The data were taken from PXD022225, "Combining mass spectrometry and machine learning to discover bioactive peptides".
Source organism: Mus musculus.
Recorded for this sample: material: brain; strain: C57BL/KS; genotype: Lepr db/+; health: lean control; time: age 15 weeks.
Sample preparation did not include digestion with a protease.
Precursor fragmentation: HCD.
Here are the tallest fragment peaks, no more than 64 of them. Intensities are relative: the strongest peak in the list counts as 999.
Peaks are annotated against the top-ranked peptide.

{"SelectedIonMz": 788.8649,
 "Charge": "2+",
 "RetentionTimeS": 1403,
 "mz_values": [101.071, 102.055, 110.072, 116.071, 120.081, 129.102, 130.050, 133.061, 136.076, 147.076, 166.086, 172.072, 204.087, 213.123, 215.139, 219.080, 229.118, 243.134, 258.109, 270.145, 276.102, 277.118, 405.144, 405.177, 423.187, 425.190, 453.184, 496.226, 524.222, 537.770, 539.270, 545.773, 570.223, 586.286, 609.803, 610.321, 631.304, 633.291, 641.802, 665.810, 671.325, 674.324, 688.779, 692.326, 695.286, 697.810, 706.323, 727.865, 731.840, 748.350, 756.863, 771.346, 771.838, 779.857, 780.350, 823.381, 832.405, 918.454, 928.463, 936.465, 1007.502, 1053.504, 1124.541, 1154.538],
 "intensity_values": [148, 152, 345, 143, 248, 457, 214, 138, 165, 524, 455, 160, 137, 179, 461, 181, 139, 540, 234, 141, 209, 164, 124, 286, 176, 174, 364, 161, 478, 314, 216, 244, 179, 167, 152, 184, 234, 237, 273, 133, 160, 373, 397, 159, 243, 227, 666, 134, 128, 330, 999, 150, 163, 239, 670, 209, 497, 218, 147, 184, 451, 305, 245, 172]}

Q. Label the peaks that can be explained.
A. {"Imm-Q": 101.071, "Imm-E": 102.055, "Imm-H": 110.072, "Imm-F": 120.081, "y(1)+": 166.086, "b(2)+": 172.072, "internal AM(ox)": 219.080, "internal QE": 258.109, "internal M(ox)Q": 276.102, "y(2)-H2O+": 277.118, "internal M(ox)QE": 405.144, "y(3)-H2O+": 405.177, "y(3)+": 423.187, "a(5)+": 425.190, "b(5)+": 453.184, "a(6)+": 496.226, "b(6)+": 524.222, "y(4)+": 570.223, "y(11)++": 631.304, "b(13)-NH3++": 633.291, "b(13)++": 641.802, "y(12)-H2O++": 665.810, "b(8)+": 695.286, "b(14)-NH3++": 697.810, "b(14)++": 706.323, "y(14)++": 731.840, "parent-CH4SO++": 756.863, "parent-H2O++": 779.857, "parent-NH3++": 780.350, "b(9)+": 823.381, "b(10)-H2O+": 918.454, "b(10)+": 936.465, "b(11)+": 1007.502, "y(9)+": 1053.504, "y(10)+": 1124.541, "b(12)+": 1154.538}

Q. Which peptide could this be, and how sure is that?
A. NGGSHAGNKLAM(ox)QEF (almost certain, 99%)

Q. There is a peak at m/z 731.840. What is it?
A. m/z 731.840 = y(14)++; the last 14 residues (GGSHAGNKLAMQEF), charge 2+.

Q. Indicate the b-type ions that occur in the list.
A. b2, b5, b6, b8, b9, b10, b11, b12, b13 and b14.

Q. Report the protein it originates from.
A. Gamma-enolase (Eno2, P17183), residues 154 to 168 (shared; other genes: 3).